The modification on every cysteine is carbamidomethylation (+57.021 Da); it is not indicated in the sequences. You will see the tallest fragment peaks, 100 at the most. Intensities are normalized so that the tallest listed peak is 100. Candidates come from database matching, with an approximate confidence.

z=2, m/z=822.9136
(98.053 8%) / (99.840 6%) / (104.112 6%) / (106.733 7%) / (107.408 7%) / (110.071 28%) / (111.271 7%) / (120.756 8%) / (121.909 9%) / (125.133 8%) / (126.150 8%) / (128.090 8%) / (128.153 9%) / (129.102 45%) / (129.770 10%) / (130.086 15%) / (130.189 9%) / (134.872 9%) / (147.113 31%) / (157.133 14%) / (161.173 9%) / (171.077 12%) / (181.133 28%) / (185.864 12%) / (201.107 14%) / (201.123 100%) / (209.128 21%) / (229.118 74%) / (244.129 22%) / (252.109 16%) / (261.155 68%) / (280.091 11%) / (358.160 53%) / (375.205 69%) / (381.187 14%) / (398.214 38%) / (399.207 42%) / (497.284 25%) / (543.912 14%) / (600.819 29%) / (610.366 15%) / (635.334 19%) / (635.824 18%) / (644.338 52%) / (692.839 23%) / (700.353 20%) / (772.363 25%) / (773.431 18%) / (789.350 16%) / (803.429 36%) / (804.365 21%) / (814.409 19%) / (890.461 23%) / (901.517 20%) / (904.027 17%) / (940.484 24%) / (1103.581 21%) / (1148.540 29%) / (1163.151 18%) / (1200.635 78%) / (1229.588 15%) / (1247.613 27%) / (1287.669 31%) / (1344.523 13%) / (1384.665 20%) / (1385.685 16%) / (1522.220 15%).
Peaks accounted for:
y1: 147.113
y2: 261.155
y3: 398.214
y4: 497.284
y5: 610.366
y6: 773.431
y7: 901.517
y9: 1103.581
y10: 1200.635
y10^2+: 600.819
y11: 1287.669
y11^2+: 644.338
b2: 229.118
b3: 358.160
b10: 1148.540
b11: 1247.613
b12: 1384.665
b12^2+: 692.839
y1-H2O: 129.102
y1-NH3: 130.086
y2-NH3: 244.129
y3-NH3: 381.187
y11-H2O^2+: 635.334
y11-NH3^2+: 635.824
a2: 201.123
int HN: 252.109
imm(H): 110.071
Peptide call: DLESPSDKYLVHNK
ID confidence: 0.99
Elemental formula: C72H113N19O25 | Monoisotopic mass: 1643.8155 Da | Precursor mass error: -1.7 ppm | Intensity explained: 59% | Bond coverage: 11 of 13 | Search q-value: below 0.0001 | Measured neutral mass: 1643.813 Da | Residues whose order the peaks leave open: D1-L2, S6-D7

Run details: Derived from Prevotella intermedia ATCC 25611 = DSM 20706. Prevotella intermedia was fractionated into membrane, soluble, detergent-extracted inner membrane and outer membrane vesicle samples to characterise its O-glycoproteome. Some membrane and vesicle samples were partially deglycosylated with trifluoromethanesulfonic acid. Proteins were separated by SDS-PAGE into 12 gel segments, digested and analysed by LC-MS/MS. Conditions of this sample: strain: ATCC 25611. The proteins underwent trypsin digestion. Acquisition was done on Orbitrap Fusion Lumos.